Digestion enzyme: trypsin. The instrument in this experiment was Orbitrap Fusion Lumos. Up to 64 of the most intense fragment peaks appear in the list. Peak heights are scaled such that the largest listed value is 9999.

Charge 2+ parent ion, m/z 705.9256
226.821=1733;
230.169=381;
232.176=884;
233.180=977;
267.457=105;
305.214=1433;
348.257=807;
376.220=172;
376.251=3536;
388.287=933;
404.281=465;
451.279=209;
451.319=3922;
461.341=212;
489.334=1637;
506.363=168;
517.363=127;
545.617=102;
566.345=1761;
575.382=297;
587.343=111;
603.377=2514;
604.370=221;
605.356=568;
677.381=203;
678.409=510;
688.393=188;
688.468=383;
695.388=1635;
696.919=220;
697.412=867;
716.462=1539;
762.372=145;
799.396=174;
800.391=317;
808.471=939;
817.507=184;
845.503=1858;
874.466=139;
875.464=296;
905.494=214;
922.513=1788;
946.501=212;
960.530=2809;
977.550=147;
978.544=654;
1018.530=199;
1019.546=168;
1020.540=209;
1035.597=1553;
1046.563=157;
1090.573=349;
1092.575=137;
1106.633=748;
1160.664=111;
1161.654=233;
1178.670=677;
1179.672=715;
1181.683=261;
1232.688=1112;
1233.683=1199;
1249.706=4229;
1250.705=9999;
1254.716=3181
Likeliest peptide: [TMTpro]-ALNLQ[Deamidated]DK[TMTpro]
How sure: very strong, 99%
Also possible: none close
Mods: a TMTpro tag on the N-terminus, deamidation on Q5 and a TMTpro tag on K7; Neutral mass: 1409.837 Da; Residues the ladder does not order: none
Peak labels: 305.214 -> tag ion; 348.257 -> a1; 376.251 -> b1; 451.319 -> y1; 461.341 -> a2; 489.334 -> b2; 566.345 -> y2; 575.382 -> a3; 603.377 -> b3; 677.381 -> y3-H2O; 688.468 -> a4; 695.388 -> y3; 696.919 -> p-H2O++; 697.412 -> p-NH3++; 716.462 -> b4; 808.471 -> y4; 817.507 -> a5; 845.503 -> b5; 905.494 -> y5-NH3; 922.513 -> y5; 960.530 -> b6; 1035.597 -> y6